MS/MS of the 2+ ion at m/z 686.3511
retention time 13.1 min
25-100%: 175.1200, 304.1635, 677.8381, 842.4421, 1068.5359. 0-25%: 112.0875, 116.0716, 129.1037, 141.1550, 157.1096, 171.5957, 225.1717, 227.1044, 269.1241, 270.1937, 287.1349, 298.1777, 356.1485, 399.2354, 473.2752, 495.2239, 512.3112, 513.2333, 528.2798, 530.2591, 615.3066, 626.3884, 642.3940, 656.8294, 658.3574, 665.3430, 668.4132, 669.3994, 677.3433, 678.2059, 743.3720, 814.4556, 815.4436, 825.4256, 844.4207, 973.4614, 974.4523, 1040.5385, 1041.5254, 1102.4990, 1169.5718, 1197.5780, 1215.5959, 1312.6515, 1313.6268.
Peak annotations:
677.8381 prec-NH3 2+
304.1635 y2
1068.5359 b10
175.1200 y1
842.4421 b8
513.2333 y4-NH3
1197.5780 b11
1215.5959 y11
677.3433 prec-H2O 2+
844.4207 y8
973.4614 y9
530.2591 y4
1040.5385 a10
743.3720 b7
157.1096 y1-H2O
528.2798 b4
399.2354 b3
1102.4990 y10
287.1349 y2-NH3
112.0875 immonium R-NH3
356.1485 internal PEE
615.3066 b5
270.1937 b2
227.1044 internal PE
Best match: RLEESAGVPEER
ID confidence: confident
Could also be: n/a
PTMs: none | Chemical formula: C56H94N18O22 | Theoretical neutral mass: 1370.6790 Da | Error: +6.3 ppm | Share of listed intensity explained: 79% | Bonds covered: 9 of 11 | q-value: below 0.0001 | Stretches of unproven order: A6-G7, P9-E10

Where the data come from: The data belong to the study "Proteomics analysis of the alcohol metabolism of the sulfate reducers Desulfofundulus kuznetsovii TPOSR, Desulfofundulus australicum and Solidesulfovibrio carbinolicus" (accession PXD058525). The sample: material: cells; genotype: wild type; treatment: electron donor: methanol; dose: 20 mM; medium: sulfate basal medium with cobalt and vitamin B12; time: mid-exponential phase. Cleavage enzyme: trypsin. Which instrument and fragmentation? Orbitrap Exploris 480 and HCD.